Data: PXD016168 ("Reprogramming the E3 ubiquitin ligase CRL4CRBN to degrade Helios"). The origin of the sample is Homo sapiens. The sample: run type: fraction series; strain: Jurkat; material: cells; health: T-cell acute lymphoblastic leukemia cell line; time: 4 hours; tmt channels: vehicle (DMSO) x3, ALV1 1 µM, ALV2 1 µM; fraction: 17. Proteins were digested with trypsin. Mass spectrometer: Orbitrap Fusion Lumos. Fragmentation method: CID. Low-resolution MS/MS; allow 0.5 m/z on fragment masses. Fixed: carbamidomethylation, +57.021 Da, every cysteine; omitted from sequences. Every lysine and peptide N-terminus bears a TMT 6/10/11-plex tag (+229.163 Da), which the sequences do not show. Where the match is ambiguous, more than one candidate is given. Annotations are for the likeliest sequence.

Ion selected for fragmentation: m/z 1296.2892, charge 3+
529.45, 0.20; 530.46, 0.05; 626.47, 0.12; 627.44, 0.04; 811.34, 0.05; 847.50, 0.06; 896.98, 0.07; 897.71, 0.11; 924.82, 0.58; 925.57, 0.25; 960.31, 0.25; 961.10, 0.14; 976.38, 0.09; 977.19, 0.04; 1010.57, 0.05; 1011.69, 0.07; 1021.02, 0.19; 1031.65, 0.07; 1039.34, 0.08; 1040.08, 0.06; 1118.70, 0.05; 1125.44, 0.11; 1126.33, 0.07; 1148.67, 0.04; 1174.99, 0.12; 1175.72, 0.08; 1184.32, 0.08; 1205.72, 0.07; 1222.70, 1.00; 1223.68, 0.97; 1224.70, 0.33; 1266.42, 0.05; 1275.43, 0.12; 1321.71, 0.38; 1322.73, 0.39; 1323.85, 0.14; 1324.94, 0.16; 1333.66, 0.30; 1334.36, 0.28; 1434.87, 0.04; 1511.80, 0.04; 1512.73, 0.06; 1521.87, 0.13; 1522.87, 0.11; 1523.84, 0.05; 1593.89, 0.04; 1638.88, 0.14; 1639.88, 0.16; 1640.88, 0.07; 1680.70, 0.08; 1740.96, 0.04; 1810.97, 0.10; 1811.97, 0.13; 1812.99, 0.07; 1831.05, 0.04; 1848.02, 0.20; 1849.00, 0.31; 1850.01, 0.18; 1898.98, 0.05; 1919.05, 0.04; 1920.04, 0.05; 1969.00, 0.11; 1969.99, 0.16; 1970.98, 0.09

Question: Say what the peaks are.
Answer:
847.50 y7+
1010.57 y8+
1222.70 y10+
1321.71 y11+
1434.87 y12+
1521.87 y13+
1848.02 y17+
924.82 y17++
1919.05 y18+
960.31 y18++
1039.34 y20++
1125.44 y22++
529.45 b3+
626.47 b4+
1031.65 b8+
1118.70 b9+
1205.72 b10+
1638.88 b14+
1810.97 b16+
1969.00 b18+
1831.05 y17-NH3+
1011.69 b19-H2O++
1174.99 y23++ or b23-H2O++
530.46 b3+ isotope
627.44 b4+ isotope
1223.68 y10+ isotope
1322.73 y11+ isotope
1522.87 y13+ isotope
1639.88 b14+ isotope
1811.97 b16+ isotope
1920.04 y18+ isotope
1969.99 b18+ isotope

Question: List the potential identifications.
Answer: VTVPSCSASSCSSVTASAAPGTASLVPDYWIDGSNR
Confidence: high, 99%

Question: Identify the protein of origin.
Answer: Calcium/calmodulin-dependent protein kinase type IV (CAMK4, Q16566), residues 4 to 39.

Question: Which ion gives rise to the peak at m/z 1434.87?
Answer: The identity of the m/z 1434.87 peak is y12+: the last 12 residues (LVPDYWIDGSNR), charge 1+.